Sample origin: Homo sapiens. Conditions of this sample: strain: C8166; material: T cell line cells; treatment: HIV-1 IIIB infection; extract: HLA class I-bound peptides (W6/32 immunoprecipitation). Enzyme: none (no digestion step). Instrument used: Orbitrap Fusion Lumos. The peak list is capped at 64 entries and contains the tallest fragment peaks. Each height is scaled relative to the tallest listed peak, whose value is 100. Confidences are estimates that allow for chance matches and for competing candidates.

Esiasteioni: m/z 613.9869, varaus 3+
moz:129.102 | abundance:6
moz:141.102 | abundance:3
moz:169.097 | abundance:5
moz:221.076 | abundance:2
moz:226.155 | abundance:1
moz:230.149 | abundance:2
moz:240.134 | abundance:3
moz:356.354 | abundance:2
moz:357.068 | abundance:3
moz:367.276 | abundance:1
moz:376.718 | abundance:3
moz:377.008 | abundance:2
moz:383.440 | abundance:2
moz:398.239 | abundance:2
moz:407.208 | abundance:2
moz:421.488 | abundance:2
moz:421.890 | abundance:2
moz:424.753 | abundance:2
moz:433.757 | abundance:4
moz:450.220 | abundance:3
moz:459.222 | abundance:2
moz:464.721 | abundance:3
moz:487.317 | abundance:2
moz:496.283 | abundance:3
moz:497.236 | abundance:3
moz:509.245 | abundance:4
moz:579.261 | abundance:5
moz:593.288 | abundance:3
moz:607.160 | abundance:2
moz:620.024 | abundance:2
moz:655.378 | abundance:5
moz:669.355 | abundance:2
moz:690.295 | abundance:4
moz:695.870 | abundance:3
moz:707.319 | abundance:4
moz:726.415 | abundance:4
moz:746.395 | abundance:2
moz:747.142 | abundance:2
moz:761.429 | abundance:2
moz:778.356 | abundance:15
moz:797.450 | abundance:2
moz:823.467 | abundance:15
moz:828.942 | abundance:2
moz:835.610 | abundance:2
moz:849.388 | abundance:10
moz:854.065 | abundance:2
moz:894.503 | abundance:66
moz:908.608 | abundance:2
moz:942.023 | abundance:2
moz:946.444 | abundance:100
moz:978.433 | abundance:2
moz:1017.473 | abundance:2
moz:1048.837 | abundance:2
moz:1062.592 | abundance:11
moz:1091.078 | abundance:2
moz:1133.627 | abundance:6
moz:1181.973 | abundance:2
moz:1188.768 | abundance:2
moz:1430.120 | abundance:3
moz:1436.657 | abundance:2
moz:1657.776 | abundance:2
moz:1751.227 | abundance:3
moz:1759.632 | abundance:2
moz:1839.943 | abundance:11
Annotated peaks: 141.102 (internal AP-28) | 169.097 (internal AP) | 221.076 (y_2) | 226.155 (b_2) | 230.149 (internal KT) | 240.134 (internal APA) | 376.718 (b_7(2+)) | 450.220 (y_4) | 464.721 (y_9-18(2+)) | 496.283 (b_10(2+)) | 497.236 (internal PAAQE) | 509.245 (y_10(2+)) | 579.261 (y_5) | 593.288 (y_12(2+)) | 655.378 (b_6) | 690.295 (y_6-17) | 695.870 (b_14(2+)) | 707.319 (y_6) | 746.395 (b_15(2+)) | 778.356 (y_7) | 823.467 (b_8) | 849.388 (y_8) | 894.503 (b_9) | 946.444 (y_9) | 1017.473 (y_10) | 1062.592 (b_11) | 1133.627 (b_12) | 1839.943 (parent)
Sequence: PKKTEAPAAPAAQETKSD (0.98)
Molecular formula: C78H130N22O29 | Precursor mass error: +0.8 ppm | Explained intensity: 80% | Cleavages seen: 12 of 17 | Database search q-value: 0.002 | From protein: Brain acid soluble protein 1 (BASP1, P80723) | Position in protein: 148-165 | Protein's organism: Homo sapiens | Measured neutral mass: 1838.939 Da